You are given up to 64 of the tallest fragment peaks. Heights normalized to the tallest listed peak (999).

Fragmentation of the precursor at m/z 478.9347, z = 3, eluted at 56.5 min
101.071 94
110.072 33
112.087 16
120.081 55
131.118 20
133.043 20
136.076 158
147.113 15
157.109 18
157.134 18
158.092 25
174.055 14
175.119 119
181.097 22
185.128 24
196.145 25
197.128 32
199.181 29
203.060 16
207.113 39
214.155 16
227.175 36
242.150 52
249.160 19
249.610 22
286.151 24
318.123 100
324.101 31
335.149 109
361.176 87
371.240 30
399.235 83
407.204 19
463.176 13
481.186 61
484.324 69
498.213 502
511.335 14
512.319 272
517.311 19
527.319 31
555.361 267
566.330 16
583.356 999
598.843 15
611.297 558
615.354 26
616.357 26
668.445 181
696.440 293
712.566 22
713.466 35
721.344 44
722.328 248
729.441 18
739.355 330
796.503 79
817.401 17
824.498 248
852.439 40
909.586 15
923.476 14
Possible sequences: {"REILALQIYC(cam)R": 0.99}
PTMs: carbamidomethylation on C10
Elemental formula: C63H107N19O17S
Explained intensity: 88%
Cleavages seen: 9 of 10
From protein: TNF receptor-associated factor 3 (TRAF3, Q13114)
Protein's organism: Homo sapiens
Precursor neutral mass: 1433.782 Da
Peak labels:
m/z 101.071: imm Q
m/z 112.087: imm R-NH3
m/z 133.043: imm C(cam)
m/z 136.076: imm Y
m/z 157.109: y1-H2O
m/z 157.134: internal LA-CO
m/z 158.092: y1-NH3
m/z 175.119: y1
m/z 185.128: internal LA
m/z 199.181: internal IL-CO
m/z 214.155: internal LQ-CO
m/z 227.175: internal IL
m/z 242.150: internal LQ
m/z 249.610: y3²⁺
m/z 286.151: b2
m/z 318.123: y2-NH3
m/z 324.101: internal YC(cam)
m/z 335.149: y2
m/z 371.240: a3
m/z 399.235: b3
m/z 481.186: y3-NH3
m/z 484.324: a4
m/z 498.213: y3
m/z 512.319: b4
m/z 555.361: a5
m/z 566.330: b5-NH3
m/z 583.356: b5
m/z 611.297: y4
m/z 668.445: a6
m/z 696.440: b6
m/z 722.328: y5-NH3
m/z 739.355: y5
m/z 796.503: a7
m/z 824.498: b7
m/z 852.439: y6
m/z 923.476: y7

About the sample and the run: The specimen is from Homo sapiens. Recorded for this sample: strain: HEK293; material: cells; method: SILAC labelling; fraction: 02. Protease: trypsin. Fragmentation technique: HCD.